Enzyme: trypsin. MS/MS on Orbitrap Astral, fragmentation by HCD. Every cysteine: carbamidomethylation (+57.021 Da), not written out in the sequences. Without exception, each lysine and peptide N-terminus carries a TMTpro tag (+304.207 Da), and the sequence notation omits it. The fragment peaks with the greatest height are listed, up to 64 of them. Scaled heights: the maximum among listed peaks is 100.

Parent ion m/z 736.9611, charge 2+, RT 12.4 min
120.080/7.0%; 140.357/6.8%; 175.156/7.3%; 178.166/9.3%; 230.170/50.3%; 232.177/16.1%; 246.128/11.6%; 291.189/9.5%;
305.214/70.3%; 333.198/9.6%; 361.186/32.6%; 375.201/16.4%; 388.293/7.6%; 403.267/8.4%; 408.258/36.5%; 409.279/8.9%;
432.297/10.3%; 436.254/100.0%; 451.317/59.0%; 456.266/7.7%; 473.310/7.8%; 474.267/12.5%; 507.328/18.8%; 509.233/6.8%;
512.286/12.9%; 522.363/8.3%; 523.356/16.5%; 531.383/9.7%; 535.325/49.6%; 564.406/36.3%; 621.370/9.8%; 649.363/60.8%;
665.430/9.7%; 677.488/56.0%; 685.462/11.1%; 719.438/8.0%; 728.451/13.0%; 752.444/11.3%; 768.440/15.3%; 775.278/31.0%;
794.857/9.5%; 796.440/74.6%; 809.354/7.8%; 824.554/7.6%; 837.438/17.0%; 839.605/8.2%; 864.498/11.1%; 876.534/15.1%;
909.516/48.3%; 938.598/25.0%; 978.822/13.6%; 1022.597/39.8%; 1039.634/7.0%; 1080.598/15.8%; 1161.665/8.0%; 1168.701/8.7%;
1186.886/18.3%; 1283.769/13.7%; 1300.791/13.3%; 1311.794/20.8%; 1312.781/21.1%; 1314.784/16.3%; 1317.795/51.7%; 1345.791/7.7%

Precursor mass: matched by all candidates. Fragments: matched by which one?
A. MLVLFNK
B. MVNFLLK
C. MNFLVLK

Choice B (MVNFLLK).

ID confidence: 99%
Annotated peaks: 436.254 b1+; 796.440 b4+; 305.214 whole tag; 649.363 b3+; 451.317 y1+; 677.488 y3+; 535.325 b2+; 909.516 b5+; 1022.597 b6+; 408.258 a1+; 564.406 y2+; 361.186 internal VNF; 938.598 y5+; 507.328 a2+; 375.201 internal NFL; 768.440 a4+; 728.451 precursor-NH3++; 474.267 internal VNFL; 621.370 a3+; 824.554 y4+; 120.080 imm F